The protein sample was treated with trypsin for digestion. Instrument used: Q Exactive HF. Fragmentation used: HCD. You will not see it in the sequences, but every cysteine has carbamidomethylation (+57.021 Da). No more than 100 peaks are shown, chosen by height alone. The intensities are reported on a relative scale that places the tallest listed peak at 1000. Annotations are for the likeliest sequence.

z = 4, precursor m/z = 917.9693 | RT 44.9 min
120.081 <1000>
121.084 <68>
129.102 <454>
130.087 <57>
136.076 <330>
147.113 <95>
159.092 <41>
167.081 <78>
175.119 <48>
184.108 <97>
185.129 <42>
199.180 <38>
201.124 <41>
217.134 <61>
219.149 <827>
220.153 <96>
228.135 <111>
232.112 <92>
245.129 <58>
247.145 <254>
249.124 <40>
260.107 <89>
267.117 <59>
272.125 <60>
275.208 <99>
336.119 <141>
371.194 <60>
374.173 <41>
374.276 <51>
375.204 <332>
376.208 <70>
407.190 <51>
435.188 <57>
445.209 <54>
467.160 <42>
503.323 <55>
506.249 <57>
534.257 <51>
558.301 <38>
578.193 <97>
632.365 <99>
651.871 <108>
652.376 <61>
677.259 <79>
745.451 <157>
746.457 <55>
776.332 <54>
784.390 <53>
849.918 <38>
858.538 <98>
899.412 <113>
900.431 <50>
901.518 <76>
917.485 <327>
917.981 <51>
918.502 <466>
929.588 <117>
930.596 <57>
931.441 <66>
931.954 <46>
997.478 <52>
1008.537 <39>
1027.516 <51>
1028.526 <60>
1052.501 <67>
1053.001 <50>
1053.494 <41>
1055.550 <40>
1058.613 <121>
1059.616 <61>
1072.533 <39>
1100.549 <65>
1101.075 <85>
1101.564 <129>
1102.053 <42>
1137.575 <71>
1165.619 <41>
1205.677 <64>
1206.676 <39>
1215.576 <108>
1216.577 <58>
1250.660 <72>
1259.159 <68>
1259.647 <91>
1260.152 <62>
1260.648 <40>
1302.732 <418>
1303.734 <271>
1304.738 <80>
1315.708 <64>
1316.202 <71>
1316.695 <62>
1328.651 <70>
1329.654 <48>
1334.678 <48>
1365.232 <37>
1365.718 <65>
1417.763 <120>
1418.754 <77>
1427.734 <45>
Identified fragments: no assignments
Candidate: none found
Neutral mass: 3667.848 Da